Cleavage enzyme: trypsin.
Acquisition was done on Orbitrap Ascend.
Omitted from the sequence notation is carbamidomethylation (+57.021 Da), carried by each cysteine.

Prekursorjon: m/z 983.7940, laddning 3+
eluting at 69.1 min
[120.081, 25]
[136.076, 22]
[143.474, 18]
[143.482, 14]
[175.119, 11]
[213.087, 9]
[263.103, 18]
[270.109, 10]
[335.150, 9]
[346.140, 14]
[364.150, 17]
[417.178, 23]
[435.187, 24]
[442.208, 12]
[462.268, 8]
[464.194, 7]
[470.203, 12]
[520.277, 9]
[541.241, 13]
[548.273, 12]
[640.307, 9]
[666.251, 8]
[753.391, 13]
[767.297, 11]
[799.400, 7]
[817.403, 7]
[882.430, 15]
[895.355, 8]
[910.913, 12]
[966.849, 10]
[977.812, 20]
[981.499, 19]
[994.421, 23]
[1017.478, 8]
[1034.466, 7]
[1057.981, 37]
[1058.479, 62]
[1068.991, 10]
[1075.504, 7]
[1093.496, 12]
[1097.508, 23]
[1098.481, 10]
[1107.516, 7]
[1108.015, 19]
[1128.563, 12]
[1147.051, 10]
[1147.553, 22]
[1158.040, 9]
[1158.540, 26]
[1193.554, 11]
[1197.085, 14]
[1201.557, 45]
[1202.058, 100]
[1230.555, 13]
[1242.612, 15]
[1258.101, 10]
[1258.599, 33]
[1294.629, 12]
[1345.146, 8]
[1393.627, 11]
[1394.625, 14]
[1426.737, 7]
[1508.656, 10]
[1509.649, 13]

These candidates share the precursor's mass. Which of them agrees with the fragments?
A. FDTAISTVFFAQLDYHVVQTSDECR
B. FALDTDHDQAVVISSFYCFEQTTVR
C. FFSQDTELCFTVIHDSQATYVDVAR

Which one? A, FDTAISTVFFAQLDYHVVQTSDECR. How many b and y ions match? 21 for A, 4 for B and 1 for C.

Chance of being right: 0.99
Explained peaks: 120.08 is F immonium, 136.08 is Y immonium, 175.12 is y1, 263.10 is b2, 335.15 is y2, 346.14 is b3-H2O, 364.15 is b3, 417.18 is b4-H2O, 435.19 is b4, 464.19 is y3, 520.28 is a5, 548.27 is b5, 666.25 is y5, 767.30 is y6, 817.40 is b8-H2O, 895.36 is y7, 910.91 is y15 2+, 994.42 is y8, 1057.98 is y17 2+, 1058.48 is y17 2+ 13C, 1093.50 is y9, 1107.52 is y18 2+, 1158.04 is y19 2+, 1201.56 is y20 2+, 1202.06 is y20 2+ 13C, 1230.56 is y10, 1258.10 is y21 2+, 1393.63 is y11, 1394.63 is y11 13C, 1508.66 is y12, 1509.65 is y12 13C